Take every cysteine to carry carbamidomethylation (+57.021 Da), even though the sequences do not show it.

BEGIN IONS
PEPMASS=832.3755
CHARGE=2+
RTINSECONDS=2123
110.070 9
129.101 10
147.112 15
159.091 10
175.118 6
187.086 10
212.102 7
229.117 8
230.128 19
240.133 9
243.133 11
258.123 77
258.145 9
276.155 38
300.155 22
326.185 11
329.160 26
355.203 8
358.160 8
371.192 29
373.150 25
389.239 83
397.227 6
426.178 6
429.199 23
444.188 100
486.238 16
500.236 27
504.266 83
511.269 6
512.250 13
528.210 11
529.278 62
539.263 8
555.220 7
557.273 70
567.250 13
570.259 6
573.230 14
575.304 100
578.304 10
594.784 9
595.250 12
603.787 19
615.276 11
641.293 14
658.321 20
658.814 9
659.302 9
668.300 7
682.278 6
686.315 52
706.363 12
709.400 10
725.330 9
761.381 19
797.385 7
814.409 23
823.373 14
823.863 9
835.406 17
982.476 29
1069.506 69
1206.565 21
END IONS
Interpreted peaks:
ion	m/z
y8	1069.506
y7	982.476
y9	1206.565
y9^2	603.787
y6	835.406
parent-18^2	823.373
a5	567.250
y5	706.363
b5	595.250
y4	578.304
y11^2	725.330
parent-17^2	823.863
y10-18^2	658.814
y10-17^2	659.302
y9-18^2	594.784
H immonium	110.070
b6	682.278
y1	175.118
Putative peptide: VDDQHSFEQFQQR
Confidence: confident
Monoisotopic mass: 1662.7386 Da
Error: -1.3 ppm
Explained intensity: 20%
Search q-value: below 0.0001
Source protein: Sin3-associated polypeptide SAP18 (SAP18, S8F3I3)
Position in protein: 504-516
Species: Toxoplasma gondii
Observed mass: 1662.736 Da
Stretches of unproven order: V1-D2, D3-Q4, F10-Q12

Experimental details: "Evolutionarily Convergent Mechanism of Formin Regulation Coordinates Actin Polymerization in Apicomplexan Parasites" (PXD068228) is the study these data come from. Sample from Toxoplasma gondii ME49. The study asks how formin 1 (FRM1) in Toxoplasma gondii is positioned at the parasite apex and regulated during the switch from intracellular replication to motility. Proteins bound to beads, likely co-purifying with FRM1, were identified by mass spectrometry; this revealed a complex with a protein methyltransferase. The sample: strain: ME49; extract: in-gel tryptic digest. The protein sample was treated with trypsin for digestion. The data come from Orbitrap Eclipse.